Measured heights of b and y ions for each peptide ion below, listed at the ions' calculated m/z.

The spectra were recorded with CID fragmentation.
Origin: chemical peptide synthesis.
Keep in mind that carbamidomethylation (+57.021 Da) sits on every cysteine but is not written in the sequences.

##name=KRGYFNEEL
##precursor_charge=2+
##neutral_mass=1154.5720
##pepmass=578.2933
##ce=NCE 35
Ion m/z | intensity | assignment
261.145 | 2 | y2
285.203 | 2 | b2
383.703 | 3 | b6++
448.225 | 12 | b7++
504.230 | 26 | y4
505.288 | 6 | b4
512.746 | 100 | b8++
514.246 | 2 | y8++
652.357 | 10 | b5
766.399 | 9 | b6
871.383 | 1 | y7
895.442 | 17 | b7
1024.485 | 3 | b8
1027.484 | 3 | y8
$$$$

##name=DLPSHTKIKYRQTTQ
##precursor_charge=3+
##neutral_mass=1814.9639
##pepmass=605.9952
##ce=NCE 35
Ion m/z | intensity | assignment
229.118 | 2 | b2
462.749 | 3 | y7++
510.795 | 2 | b9++
583.338 | 1 | y9++
633.862 | 2 | y10++
702.391 | 7 | y11++
745.907 | 5 | y12++
779.405 | 2 | b7
794.434 | 100 | y13++
796.395 | 7 | y6
835.455 | 7 | b14++
924.490 | 1 | y7
$$$$

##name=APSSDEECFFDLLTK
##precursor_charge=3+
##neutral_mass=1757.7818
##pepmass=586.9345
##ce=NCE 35
Ion m/z | intensity | assignment
343.161 | 17 | b4
361.245 | 3 | y3
368.716 | 14 | y6++
442.250 | 24 | y7++
458.188 | 10 | b5
474.329 | 7 | y4
522.265 | 31 | y8++
716.273 | 41 | b7
736.424 | 100 | y6
752.337 | 14 | y12++
795.853 | 17 | y13++
876.304 | 100 | b8
883.492 | 41 | y7
1023.372 | 52 | b9
1043.523 | 3 | y8
1285.468 | 10 | b11
$$$$

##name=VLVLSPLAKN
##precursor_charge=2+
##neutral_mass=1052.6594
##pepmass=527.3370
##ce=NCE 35
Ion m/z | intensity | assignment
213.160 | 55 | b2
261.156 | 15 | y2
312.228 | 45 | b3
332.193 | 8 | y3
371.727 | 2 | y7++
421.261 | 40 | y8++
425.312 | 35 | b4
445.277 | 2 | y4
461.310 | 10 | b9++
477.803 | 5 | y9++
512.344 | 28 | b5
542.330 | 40 | y5
629.362 | 84 | y6
722.481 | 6 | b7
742.446 | 70 | y7
793.518 | 23 | b8
841.514 | 100 | y8
921.613 | 24 | b9
954.598 | 2 | y9
$$$$

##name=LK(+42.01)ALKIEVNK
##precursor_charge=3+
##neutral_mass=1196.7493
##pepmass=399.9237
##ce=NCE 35
Ion m/z | intensity | assignment
131.081 | 2 | y2++
147.113 | 2 | y1
261.156 | 1 | y2
284.197 | 20 | b2
298.710 | 2 | b5++
301.679 | 11 | y5++
355.234 | 15 | b3
360.224 | 9 | y3
365.727 | 7 | y6++
419.773 | 2 | b7++
422.269 | 6 | y7++
457.787 | 100 | y8++
468.318 | 10 | b4
469.308 | 2 | b8++
489.267 | 16 | y4
526.329 | 3 | b9++
542.840 | 41 | y9++
596.413 | 4 | b5
602.351 | 9 | y5
730.446 | 2 | y6
$$$$

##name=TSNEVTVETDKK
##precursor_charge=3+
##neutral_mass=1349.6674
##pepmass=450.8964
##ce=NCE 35
Ion m/z | intensity | assignment
138.108 | 2 | y2++
147.113 | 2 | y1
189.087 | 14 | b2
246.145 | 2 | y4++
275.208 | 27 | y2
310.666 | 2 | y5++
360.200 | 4 | y6++
390.235 | 1 | y3
410.724 | 6 | y7++
432.173 | 4 | b4
460.258 | 8 | y8++
491.282 | 7 | y4
524.780 | 9 | y9++
531.241 | 7 | b5
581.801 | 100 | y10++
602.788 | 3 | b11++
620.325 | 11 | y5
625.317 | 64 | y11++
632.289 | 4 | b6
719.393 | 4 | y6
731.357 | 2 | b7
820.441 | 4 | y7
860.400 | 1 | b8
919.509 | 2 | y8
$$$$

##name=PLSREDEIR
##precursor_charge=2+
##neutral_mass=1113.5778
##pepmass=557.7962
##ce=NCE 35
Ion m/z | intensity | assignment
175.119 | 10 | y1
211.144 | 2 | b2
288.203 | 86 | y2
298.176 | 1 | b3
349.677 | 2 | b6++
409.212 | 2 | y6++
417.246 | 32 | y3
452.728 | 4 | y7++
454.277 | 4 | b4
470.740 | 9 | b8++
509.270 | 3 | y8++
532.273 | 9 | y4
583.320 | 5 | b5
661.315 | 5 | y5
698.347 | 53 | b6
827.389 | 100 | b7
904.448 | 1 | y7
940.473 | 15 | b8
$$$$

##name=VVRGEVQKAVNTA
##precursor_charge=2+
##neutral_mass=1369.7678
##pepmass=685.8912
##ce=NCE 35
Ion m/z | intensity | assignment
305.146 | 7 | y3
355.245 | 15 | b3
384.722 | 3 | b7++
404.214 | 4 | y4
412.267 | 4 | b4
448.769 | 14 | b8++
475.251 | 36 | y5
480.261 | 1 | y9++
484.288 | 58 | b9++
533.822 | 66 | b10++
541.309 | 42 | b5
586.823 | 9 | y11++
590.844 | 41 | b11++
603.346 | 20 | y6
636.357 | 5 | y12++
640.378 | 61 | b6
641.367 | 64 | b12++
731.405 | 5 | y7
768.436 | 100 | b7
830.473 | 9 | y8
896.531 | 97 | b8
967.568 | 61 | b9
1016.537 | 9 | y10
1066.637 | 80 | b10
1172.638 | 1 | y11
1180.680 | 3 | b11
$$$$

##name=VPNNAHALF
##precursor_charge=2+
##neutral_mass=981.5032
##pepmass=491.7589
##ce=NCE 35
Ion m/z | intensity | assignment
166.086 | 5 | y1
197.128 | 2 | b2
279.170 | 15 | y2
311.171 | 30 | b3
317.159 | 11 | b6++
350.207 | 3 | y3
352.677 | 56 | b7++
393.698 | 4 | y7++
409.219 | 75 | b8++
425.214 | 2 | b4
442.225 | 100 | y8++
558.303 | 6 | y5
633.310 | 11 | b6
672.346 | 5 | y6
704.347 | 26 | b7
786.389 | 12 | y7
817.432 | 12 | b8
883.442 | 8 | y8
$$$$

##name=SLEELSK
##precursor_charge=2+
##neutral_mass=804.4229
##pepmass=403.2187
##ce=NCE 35
Ion m/z | intensity | assignment
201.123 | 28 | b2
234.145 | 3 | y2
330.166 | 2 | b3
347.229 | 2 | y3
359.703 | 2 | y6++
476.271 | 8 | y4
572.293 | 2 | b5
605.314 | 100 | y5
659.325 | 1 | b6
$$$$

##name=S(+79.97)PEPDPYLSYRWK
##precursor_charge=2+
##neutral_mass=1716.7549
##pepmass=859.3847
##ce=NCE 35
Ion m/z | intensity | assignment
265.058 | 1 | b2
394.101 | 7 | b3
489.293 | 1 | y3
508.272 | 13 | y7++
556.798 | 20 | y8++
606.181 | 11 | b5
614.311 | 3 | y9++
652.357 | 5 | y4
662.838 | 56 | y10++
703.233 | 2 | b6
727.359 | 25 | y11++
739.389 | 7 | y5
775.886 | 100 | y12++
786.332 | 2 | b12++
1112.589 | 50 | y8
1227.616 | 1 | y9
1324.668 | 22 | y10
$$$$

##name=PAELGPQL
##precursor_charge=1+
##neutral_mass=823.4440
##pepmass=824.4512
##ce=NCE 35
Ion m/z | intensity | assignment
260.160 | 3 | y2
298.140 | 14 | b3
357.213 | 100 | y3
411.224 | 26 | b4
414.235 | 70 | y4
468.245 | 24 | b5
527.319 | 74 | y5
565.298 | 6 | b6
656.361 | 24 | y6
693.357 | 80 | b7
727.398 | 6 | y7
$$$$

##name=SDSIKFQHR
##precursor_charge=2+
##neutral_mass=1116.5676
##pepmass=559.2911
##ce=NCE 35
Ion m/z | intensity | assignment
175.119 | 15 | y1
203.066 | 7 | b2
290.098 | 15 | b3
294.156 | 2 | y4++
312.178 | 11 | y2
339.676 | 3 | b6++
358.204 | 23 | y5++
403.182 | 6 | b4
414.746 | 11 | y6++
440.236 | 23 | y3
458.262 | 100 | y7++
472.235 | 5 | b8++
515.775 | 25 | y8++
531.277 | 36 | b5
587.305 | 83 | y4
678.346 | 9 | b6
715.400 | 50 | y5
806.404 | 8 | b7
828.484 | 5 | y6
915.516 | 6 | y7
943.463 | 18 | b8
$$$$

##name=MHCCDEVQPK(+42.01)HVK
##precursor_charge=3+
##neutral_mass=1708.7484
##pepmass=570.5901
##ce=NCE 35
Ion m/z | intensity | assignment
246.181 | 3 | y2
269.107 | 12 | b2
325.703 | 11 | y5++
352.601 | 2 | b5++
383.240 | 5 | y3
389.732 | 3 | y6++
417.122 | 8 | b6++
429.137 | 3 | b3
439.266 | 6 | y7++
466.657 | 19 | b7++
503.788 | 10 | y8++
530.686 | 11 | b8++
553.346 | 9 | y4
561.301 | 46 | y9++
589.168 | 2 | b4
641.316 | 5 | y10++
650.398 | 100 | y5
664.265 | 2 | b10++
704.195 | 13 | b5
721.332 | 56 | y11++
732.794 | 8 | b11++
778.457 | 13 | y6
782.329 | 13 | b12++
789.861 | 16 | y12++
833.237 | 35 | b6
877.525 | 3 | y7
932.306 | 20 | b7
1060.365 | 6 | b8
$$$$